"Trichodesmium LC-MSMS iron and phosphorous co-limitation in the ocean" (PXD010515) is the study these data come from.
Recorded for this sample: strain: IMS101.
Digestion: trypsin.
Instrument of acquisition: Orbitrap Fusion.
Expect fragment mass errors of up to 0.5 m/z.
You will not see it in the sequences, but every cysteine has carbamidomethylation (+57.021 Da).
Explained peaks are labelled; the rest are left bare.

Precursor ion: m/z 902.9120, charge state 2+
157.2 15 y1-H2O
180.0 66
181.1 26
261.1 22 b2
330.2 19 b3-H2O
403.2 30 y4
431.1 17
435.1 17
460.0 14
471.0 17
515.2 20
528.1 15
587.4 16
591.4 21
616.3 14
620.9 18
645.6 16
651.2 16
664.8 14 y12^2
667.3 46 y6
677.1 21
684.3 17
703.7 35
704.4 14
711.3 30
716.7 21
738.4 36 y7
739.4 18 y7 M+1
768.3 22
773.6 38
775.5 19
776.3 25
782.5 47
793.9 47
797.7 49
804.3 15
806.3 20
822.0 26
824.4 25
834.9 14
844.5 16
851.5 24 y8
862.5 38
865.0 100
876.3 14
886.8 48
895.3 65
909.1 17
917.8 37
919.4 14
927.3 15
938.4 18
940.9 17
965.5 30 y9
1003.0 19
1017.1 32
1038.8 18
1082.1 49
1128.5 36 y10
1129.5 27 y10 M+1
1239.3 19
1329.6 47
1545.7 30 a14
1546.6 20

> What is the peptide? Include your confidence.
LM[+15.9949]SEAEYNLATYGNGR
Conf.: almost certain, 99%

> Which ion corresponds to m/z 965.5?
The peak at m/z 965.5 is the ion y9, which here means the last 9 residues (NLATYGNGR), charge 1+.

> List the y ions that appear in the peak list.
y4, y6, y7, y8, y9, y10 and y12.